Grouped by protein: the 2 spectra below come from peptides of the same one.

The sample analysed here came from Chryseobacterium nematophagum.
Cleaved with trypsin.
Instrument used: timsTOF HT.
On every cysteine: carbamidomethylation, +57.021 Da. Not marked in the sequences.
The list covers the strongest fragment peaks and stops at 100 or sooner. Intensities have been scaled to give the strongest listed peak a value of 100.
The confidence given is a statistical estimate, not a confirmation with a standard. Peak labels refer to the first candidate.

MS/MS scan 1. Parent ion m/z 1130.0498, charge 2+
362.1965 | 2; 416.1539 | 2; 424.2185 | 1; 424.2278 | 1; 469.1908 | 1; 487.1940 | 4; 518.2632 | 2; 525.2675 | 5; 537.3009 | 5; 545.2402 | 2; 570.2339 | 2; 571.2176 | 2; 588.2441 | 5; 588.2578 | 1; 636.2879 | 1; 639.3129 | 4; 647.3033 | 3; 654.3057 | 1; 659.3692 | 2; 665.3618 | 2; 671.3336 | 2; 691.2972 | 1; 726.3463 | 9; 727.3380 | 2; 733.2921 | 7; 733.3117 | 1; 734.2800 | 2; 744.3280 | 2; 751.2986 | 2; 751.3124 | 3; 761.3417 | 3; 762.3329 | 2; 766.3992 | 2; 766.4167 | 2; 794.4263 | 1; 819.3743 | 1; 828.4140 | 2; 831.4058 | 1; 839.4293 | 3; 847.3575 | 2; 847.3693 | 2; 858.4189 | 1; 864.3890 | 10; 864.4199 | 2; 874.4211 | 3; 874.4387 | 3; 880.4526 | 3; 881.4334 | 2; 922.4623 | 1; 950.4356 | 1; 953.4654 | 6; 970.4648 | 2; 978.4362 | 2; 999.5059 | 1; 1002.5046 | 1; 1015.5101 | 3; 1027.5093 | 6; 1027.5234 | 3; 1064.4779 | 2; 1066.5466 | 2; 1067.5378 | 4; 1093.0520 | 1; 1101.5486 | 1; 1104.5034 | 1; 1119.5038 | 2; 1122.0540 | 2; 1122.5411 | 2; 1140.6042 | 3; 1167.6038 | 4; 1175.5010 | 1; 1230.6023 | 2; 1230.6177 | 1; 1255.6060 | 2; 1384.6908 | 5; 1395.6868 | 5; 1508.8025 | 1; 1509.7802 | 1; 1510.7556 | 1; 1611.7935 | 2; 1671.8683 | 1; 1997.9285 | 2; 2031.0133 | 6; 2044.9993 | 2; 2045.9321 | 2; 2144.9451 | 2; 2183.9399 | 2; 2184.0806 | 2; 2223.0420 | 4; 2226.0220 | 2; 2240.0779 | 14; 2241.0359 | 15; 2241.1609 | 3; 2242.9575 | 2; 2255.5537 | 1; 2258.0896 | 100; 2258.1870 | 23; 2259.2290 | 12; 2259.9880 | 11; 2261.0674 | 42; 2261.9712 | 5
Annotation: y4 362.1965; y5 525.2675; y6 639.3129; y7 726.3463; y8 839.4293; y9 953.4654; y10 1066.5466; y11 1167.6038; y13 1395.6868; y17²⁺ 922.4623; y18²⁺ 1015.5101; b3 416.1539; b4 487.1940; b5 588.2441; b6 751.2986; b7 864.3890; b8 978.4362; b4-H2O 469.1908; b5-H2O 570.2339; b5-NH3 571.2176; b6-H2O 733.2921; b6-NH3 734.2800; b7-NH3 847.3575; b10-H2O 1175.5010; a8 950.4356
Candidate: DNWATYINNTLNLSNYAGSK, 99%
Another precursor seems to contribute: FLAADENIQDIFNTQIYNK [z=2] - y3 424.2185; b5 518.2632; y4 537.3009; b6 647.3033; y5 665.3618; b7 761.3417; y7 880.4526; y8 1027.5234; y9 1140.6042; b11 1230.6023

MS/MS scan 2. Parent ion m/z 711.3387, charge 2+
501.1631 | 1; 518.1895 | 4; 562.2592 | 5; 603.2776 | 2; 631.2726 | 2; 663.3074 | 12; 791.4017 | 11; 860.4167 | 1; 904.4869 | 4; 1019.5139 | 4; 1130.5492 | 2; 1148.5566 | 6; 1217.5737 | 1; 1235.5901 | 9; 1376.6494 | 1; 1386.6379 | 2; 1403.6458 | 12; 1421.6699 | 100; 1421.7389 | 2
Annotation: y5 562.2592; y6 663.3074; y7 791.4017; y8 904.4869; y9 1019.5139; y10 1148.5566; y11 1235.5901; b4 518.1895; b5 631.2726; b7 860.4167; y10-H2O 1130.5492; y11-H2O 1217.5737; a5 603.2776; precursor 1421.6699
Candidate: WSEDIKTGTNDR, 99%

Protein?
T9SS C-terminal target domain-containing protein (D1632_03715, A0A3M7LG42).

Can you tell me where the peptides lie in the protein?
WSEDIKTGTNDR (55-66), DNWATYINNTLNLSNYAGSK (163-182).

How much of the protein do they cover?
11% (32 of 301 residues).